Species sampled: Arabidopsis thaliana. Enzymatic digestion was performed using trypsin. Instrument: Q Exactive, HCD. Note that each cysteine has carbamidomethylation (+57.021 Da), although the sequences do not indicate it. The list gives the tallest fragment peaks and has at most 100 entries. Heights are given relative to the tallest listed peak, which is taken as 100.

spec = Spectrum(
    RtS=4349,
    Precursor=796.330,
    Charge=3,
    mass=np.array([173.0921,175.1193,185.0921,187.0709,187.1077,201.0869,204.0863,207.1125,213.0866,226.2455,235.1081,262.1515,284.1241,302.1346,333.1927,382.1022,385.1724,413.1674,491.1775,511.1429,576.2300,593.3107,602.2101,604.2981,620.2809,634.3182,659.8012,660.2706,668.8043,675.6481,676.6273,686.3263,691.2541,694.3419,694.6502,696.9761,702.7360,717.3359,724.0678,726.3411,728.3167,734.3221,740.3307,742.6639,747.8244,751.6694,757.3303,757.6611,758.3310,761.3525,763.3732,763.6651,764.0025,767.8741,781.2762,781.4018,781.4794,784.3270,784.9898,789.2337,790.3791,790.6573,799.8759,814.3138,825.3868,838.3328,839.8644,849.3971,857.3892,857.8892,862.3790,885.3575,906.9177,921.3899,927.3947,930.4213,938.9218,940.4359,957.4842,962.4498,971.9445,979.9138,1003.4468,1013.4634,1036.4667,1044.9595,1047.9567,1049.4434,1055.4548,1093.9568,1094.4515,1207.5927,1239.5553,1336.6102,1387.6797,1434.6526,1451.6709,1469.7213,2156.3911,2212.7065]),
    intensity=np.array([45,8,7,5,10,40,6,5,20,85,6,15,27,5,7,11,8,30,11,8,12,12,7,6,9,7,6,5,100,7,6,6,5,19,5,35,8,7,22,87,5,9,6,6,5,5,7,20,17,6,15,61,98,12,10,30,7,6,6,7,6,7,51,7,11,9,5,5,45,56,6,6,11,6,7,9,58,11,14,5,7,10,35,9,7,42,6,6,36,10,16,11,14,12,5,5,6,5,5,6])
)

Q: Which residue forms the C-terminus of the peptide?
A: It is lysine (K).

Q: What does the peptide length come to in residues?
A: Length: 18 residues.

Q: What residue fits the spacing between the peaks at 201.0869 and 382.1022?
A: For a gap of 181.0153, the match is threonine (T) with phosphorylation, with residue mass 181.0140.

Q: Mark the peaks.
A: 668.8043 (y10-H2O++) | 764.0025 (precursor-H3PO4+++ iso1) | 726.3411 (y11++) | 763.6651 (precursor-H3PO4+++) | 938.9218 (y14++) | 857.8892 (y13++ iso1) | 799.8759 (y12++) | 173.0921 (a2) | 857.3892 (y13++) | 1044.9595 (y16-H3PO4++) | 201.0869 (b2) | 1003.4468 (y15++) | 413.1674 (b4-H3PO4) | 284.1241 (b3-H3PO4) | 694.3419 (y11-CH4SO++) | 1094.4515 (y16++ iso1) | 593.3107 (y4) | 1336.6102 (y10-H2O) | 767.8741 (y12-CH4SO++) | 576.2300 (b5-H3PO4) | 906.9177 (y14-CH4SO++) | 382.1022 (b3) | 1207.5927 (y9) | 825.3868 (y13-CH4SO++) | 1093.9568 (y16++) | 838.3328 (b7-H3PO4) | 511.1429 (b4) | 789.2337 (b6) | 790.6573 (precursor-NH3+++) | 717.3359 (y11-H2O++) | 333.1927 (y2) | 1451.6709 (y11) | 604.2981 (y9++) | 691.2541 (b6-H3PO4) | 1387.6797 (y11-CH4SO) | 1434.6526 (y11-NH3)

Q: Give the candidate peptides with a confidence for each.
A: AET(ph)EYDFPM(ox)SNEQRPYWK [near certain]

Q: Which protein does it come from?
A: Phospholipase-like protein (PEARLI 4) family protein (At4g38550, A0A1P8B5D8), residues 52 to 69; the same sequence is also encoded elsewhere (other genes: 4).

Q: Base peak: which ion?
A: Peak at m/z 668.8043, assigned y10-H2O++: the last 10 residues (MSNEQRPYWK), charge 2+ after loss of water.

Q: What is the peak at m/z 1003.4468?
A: The ion observed at m/z 1003.4468 is y15++. It represents the last 15 residues (EYDFPMSNEQRPYWK), charge 2+.